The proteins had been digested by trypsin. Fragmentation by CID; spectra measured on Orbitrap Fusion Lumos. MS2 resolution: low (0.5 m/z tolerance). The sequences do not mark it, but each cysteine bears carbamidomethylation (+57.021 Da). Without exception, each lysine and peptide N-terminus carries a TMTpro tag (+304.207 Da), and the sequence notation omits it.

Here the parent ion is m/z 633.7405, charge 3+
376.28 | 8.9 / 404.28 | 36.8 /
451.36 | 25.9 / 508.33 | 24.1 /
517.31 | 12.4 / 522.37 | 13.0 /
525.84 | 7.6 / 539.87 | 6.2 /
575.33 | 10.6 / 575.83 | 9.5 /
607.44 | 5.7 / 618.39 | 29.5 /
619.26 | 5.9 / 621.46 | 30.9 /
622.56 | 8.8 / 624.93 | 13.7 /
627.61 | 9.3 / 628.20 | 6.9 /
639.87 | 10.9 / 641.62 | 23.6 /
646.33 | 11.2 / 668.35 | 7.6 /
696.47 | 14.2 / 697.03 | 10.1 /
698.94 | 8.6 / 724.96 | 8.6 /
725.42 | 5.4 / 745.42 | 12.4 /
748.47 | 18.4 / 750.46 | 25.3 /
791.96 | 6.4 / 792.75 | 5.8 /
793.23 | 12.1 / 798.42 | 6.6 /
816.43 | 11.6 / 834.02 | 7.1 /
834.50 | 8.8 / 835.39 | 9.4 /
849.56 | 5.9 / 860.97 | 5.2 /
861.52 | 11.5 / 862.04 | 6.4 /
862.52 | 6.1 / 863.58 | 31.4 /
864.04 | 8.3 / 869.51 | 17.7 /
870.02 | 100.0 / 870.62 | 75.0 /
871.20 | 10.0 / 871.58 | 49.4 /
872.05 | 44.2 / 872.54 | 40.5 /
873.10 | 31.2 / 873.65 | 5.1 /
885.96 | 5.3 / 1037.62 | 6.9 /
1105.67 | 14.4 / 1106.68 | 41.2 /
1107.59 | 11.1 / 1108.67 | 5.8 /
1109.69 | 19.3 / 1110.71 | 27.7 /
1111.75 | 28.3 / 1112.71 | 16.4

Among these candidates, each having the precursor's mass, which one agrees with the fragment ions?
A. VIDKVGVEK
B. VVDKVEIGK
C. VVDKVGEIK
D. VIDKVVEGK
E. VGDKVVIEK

Choose B, VVDKVEIGK. Matched ions (b and y): 6 for A, 15 for B, 12 for C, 8 for D and 7 for E.

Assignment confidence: secure, 99%
Fragment assignments:
y1	451.36
y2	508.33
y3	621.46
y4	750.46
y5	849.56
y6(2+)	641.62
y7(2+)	698.94
y8(2+)	748.47
b1	404.28
b3	618.39
b4(2+)	525.84
b5(2+)	575.33
b6(2+)	639.87
b7(2+)	696.47
b8(2+)	724.96
b3 13C	619.26
y3 13C	622.56